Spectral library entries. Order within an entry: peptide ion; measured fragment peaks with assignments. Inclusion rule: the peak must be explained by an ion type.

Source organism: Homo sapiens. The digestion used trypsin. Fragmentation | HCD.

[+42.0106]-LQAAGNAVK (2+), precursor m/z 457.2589
101.070	6	Q immonium
128.107	100	a1
129.065	1	internal-AG
129.102	8	y1-H2O
130.086	5	y1-NH3
143.082	5	internal-AA
147.113	13	y1
172.108	2	internal-QA-CO
200.103	2	internal-QA
243.109	5	internal-AGN
246.182	5	y2
256.165	11	a2
266.148	4	b2-H2O
284.161	18	b2
314.146	8	internal-AAGN
317.217	5	y3
355.197	4	b3
431.262	3	y4
448.747	7	prec-NH3^2
488.282	12	y5
542.298	2	y6-NH3
559.320	28	y6
580.272	2	b6-NH3
597.299	3	b6
630.357	75	y7
651.314	2	b7-NH3
668.339	3	b7
741.391	28	y8-NH3
758.416	27	y8
Match probability: 0.99

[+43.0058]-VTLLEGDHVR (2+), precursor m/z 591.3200
84.045	5	E-H2O immonium
86.097	100	L/I immonium
110.072	16	H immonium
112.088	4	R-NH3 immonium
115.087	35	a1
143.081	35	b1
175.119	33	y1
187.144	23	internal-TL-CO
197.128	5	internal-TL-H2O
199.181	11	internal-LL-CO
215.139	16	internal-TL
226.118	36	b2-H2O
227.176	3	internal-LL
243.134	4	internal-LE
244.129	44	b2
257.162	3	y2-NH3
339.202	25	b3-H2O
357.215	14	b3
411.246	39	y3
413.210	4	y7^2
583.294	25	y5
694.327	8	y6-H2O
712.337	46	y6
808.398	3	y7-NH3
825.420	49	y7
938.500	9	y8
1039.554	7	y9
Match probability: 0.99